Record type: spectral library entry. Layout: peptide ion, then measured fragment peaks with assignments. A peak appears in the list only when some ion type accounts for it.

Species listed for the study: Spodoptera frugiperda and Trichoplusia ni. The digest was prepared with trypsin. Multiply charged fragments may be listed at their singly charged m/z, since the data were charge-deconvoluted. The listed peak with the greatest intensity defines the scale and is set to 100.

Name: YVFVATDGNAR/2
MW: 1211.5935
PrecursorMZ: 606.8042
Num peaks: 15
120.080 15 imm(F)
136.076 32 imm(Y)
175.119 4 y1
219.150 22 internal-VF-CO
235.144 53 a2
247.146 5 internal-VF
263.139 39 b2
410.209 25 b3
417.224 22 y4
532.249 14 y5
633.298 20 y6
686.320 4 y7-H2O
704.333 96 y7
803.401 46 y8
950.468 100 y9
Assignment confidence: near certain, 99%